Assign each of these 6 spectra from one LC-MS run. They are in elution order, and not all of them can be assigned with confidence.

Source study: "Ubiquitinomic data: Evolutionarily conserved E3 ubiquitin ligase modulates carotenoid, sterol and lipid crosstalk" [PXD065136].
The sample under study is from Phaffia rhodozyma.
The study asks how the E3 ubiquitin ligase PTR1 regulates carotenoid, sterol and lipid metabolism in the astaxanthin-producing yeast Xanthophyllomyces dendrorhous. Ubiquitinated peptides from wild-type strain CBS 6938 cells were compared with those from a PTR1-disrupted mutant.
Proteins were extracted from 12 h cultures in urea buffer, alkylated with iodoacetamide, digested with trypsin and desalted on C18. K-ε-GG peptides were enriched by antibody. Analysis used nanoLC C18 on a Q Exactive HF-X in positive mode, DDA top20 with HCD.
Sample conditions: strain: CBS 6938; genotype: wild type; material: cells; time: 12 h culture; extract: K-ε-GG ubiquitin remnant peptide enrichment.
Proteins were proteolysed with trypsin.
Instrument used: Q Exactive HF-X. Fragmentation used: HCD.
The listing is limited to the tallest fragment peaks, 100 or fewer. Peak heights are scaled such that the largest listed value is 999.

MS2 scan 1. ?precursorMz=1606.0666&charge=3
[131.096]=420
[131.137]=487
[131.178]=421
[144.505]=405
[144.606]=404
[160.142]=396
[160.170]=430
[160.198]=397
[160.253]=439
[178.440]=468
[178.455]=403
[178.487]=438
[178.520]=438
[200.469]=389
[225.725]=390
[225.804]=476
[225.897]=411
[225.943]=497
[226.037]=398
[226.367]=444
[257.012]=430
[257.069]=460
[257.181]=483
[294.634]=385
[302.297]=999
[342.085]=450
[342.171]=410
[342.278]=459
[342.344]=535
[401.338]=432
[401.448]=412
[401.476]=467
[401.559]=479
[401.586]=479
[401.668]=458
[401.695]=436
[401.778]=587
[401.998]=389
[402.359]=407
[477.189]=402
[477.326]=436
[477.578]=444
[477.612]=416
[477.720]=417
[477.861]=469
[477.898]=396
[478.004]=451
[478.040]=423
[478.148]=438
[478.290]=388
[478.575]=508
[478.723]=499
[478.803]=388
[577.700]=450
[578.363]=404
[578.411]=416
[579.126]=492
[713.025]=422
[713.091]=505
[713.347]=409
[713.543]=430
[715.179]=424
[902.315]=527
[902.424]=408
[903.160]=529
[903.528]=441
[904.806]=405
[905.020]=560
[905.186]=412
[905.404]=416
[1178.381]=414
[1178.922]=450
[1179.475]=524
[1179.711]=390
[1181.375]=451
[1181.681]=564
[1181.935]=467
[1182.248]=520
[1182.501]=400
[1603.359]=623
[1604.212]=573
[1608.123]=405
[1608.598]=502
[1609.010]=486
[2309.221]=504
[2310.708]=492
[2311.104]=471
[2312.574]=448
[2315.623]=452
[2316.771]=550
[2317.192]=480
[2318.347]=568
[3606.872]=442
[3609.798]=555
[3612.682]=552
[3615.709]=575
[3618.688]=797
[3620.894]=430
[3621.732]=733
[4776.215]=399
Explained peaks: nothing assigned
First choice: no confident match

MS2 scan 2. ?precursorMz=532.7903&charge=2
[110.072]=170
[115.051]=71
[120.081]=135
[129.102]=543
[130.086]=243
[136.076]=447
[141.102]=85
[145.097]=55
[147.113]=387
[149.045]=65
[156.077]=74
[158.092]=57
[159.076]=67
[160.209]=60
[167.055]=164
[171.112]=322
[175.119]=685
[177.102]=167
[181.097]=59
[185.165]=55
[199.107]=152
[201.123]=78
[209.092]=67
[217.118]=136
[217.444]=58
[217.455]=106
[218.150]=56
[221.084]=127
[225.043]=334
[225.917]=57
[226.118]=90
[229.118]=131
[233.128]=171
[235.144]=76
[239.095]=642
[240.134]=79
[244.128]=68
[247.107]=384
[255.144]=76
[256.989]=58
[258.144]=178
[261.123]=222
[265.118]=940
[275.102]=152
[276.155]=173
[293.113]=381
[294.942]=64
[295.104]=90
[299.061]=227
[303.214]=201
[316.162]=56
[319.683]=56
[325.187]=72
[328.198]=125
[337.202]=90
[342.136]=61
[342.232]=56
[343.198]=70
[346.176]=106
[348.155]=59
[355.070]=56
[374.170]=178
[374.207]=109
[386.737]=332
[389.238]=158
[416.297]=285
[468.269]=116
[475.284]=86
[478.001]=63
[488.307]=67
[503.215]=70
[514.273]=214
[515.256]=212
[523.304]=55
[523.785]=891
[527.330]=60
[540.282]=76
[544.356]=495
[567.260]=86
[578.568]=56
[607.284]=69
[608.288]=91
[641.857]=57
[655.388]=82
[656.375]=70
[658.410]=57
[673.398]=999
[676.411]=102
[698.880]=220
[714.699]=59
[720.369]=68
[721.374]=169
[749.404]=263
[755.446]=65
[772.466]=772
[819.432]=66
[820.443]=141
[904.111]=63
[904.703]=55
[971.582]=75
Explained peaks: 175.119 [y1] | 303.214 [y2] | 416.297 [y3] | 544.356 [y4] | 673.398 [y5] | 337.202 [y5^2] | 772.466 [y6] | 386.737 [y6^2] | 468.269 [y7^2] | 293.113 [b2] | 158.092 [y1-NH3] | 527.330 [y4-NH3] | 655.388 [y5-H2O] | 656.375 [y5-NH3] | 328.198 [y5-H2O^2] | 755.446 [y6-NH3] | 275.102 [b2-H2O] | 374.170 [b3-H2O] | 503.215 [b4-H2O] | 265.118 [a2] | 523.785 [precursor-H2O^2] | 201.123 [int(VE-CO)] | 229.118 [int(VE)] | 136.076 [Imm-Y]
First choice: EYVEQLKR, probability 99%

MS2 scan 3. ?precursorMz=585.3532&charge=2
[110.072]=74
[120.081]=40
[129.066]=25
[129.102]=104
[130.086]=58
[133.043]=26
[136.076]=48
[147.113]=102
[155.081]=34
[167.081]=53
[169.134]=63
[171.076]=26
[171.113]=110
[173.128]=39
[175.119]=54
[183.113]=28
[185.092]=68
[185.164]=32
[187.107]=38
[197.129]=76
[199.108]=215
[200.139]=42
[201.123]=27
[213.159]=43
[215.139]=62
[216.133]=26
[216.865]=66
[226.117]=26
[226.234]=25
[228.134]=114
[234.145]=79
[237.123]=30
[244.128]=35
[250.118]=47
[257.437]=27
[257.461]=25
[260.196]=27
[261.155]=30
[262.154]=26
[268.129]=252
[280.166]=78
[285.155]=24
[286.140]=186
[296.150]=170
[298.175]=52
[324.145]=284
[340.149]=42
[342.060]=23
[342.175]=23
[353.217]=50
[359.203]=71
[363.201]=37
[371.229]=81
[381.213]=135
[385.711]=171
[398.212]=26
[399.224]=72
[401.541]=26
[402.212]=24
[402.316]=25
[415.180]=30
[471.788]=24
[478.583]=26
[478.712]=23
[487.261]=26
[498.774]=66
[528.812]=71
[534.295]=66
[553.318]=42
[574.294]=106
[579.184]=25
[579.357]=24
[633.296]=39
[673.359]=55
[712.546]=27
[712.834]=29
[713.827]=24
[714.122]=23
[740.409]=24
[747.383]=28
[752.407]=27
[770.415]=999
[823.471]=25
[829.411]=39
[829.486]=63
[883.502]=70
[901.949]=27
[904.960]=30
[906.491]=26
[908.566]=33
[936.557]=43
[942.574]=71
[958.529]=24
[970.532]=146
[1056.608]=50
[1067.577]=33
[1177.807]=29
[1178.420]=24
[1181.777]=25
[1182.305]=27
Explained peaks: 147.113 [y1] | 234.145 [y2] | 829.486 [y7] | 942.574 [y8] | 471.788 [y8^2] | 1056.608 [y9] | 528.812 [y9^2] | 228.134 [b2] | 823.471 [b7] | 936.557 [b8] | 129.102 [y1-H2O] | 130.086 [y1-NH3] | 216.133 [y2-H2O] | 200.139 [a2] | 908.566 [a8]
First choice: INLTRPQLSK, probability 85%
Another precursor seems to contribute: TPSLPVSQPSR, charge 2, m/z 584.82; its peaks: 175.119 [y1] | 199.108 [b2] | 286.140 [b3] | 359.203 [y3] | 399.224 [b4] | 487.261 [y4] | 574.294 [y5] | 673.359 [y6] | 770.415 [y7] | 883.502 [y8] | 970.532 [y9] | 1067.577 [y10]

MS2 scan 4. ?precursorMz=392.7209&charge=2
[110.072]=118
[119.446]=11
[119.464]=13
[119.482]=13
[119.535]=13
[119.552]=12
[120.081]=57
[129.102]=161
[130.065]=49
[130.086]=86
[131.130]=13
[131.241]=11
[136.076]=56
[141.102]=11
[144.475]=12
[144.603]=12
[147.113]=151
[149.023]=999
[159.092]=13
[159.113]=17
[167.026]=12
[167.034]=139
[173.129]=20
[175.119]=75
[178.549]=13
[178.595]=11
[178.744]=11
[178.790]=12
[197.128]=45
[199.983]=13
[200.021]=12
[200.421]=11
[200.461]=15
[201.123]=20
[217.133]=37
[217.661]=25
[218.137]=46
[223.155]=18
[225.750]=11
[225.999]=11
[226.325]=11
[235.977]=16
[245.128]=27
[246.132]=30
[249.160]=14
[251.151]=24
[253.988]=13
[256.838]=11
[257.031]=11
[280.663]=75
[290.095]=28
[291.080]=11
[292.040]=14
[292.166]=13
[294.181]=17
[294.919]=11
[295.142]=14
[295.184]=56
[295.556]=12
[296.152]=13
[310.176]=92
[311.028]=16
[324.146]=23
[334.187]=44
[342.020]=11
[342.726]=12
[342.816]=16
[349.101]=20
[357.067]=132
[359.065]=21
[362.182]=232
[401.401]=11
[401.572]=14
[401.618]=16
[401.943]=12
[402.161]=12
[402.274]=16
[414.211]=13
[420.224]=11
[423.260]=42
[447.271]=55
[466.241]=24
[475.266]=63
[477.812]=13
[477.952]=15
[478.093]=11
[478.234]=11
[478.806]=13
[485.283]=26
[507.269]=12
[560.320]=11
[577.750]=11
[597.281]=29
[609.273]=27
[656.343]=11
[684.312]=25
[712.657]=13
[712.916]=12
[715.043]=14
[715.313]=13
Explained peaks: nothing assigned
First choice: unassigned

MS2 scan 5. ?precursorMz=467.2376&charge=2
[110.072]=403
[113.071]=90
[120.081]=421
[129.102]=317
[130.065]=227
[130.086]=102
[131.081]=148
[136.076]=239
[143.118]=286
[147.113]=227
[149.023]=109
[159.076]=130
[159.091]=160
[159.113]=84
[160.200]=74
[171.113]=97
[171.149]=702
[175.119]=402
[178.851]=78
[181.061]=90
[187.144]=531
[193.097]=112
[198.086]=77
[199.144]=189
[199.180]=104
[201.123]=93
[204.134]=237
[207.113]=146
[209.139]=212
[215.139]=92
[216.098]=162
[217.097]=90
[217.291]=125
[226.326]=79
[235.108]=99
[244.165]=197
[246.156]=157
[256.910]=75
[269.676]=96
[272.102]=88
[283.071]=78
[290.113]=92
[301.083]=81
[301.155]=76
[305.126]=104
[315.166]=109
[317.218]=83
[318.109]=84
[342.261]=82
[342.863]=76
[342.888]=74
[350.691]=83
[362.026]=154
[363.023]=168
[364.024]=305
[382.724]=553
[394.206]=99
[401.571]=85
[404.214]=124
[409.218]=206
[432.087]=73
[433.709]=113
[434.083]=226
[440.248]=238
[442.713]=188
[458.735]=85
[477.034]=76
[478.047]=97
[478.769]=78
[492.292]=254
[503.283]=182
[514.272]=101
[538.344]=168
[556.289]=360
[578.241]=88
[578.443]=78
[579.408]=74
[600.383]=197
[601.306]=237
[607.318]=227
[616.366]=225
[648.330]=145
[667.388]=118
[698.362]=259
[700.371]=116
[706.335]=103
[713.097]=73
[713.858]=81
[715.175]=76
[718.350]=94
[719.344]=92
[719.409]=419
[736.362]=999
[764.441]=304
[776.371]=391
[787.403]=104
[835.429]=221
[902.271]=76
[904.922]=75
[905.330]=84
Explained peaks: nothing assigned
First choice: no peptide assigned

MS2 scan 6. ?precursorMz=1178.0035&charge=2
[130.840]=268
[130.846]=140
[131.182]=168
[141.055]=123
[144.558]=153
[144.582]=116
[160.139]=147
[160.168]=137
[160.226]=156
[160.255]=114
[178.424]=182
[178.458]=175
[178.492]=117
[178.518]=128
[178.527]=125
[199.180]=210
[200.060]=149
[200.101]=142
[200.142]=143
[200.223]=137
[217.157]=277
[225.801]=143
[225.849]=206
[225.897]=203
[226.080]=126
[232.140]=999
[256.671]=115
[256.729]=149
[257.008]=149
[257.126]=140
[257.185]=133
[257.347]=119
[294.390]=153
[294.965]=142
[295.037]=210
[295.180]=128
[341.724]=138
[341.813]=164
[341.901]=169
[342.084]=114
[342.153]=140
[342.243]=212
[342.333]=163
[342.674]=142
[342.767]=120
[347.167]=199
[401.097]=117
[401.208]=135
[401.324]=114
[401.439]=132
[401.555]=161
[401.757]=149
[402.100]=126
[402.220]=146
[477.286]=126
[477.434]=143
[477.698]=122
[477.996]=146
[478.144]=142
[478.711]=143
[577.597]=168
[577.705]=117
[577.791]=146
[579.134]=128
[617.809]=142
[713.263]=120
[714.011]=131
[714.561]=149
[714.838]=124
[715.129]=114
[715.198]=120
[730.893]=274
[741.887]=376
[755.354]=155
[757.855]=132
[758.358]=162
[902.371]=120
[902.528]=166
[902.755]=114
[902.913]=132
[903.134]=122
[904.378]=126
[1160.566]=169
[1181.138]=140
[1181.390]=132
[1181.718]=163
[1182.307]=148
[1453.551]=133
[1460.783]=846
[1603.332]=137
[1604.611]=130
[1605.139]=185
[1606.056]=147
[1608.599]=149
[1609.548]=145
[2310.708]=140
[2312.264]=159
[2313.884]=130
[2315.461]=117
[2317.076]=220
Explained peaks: nothing assigned
First choice: no peptide assigned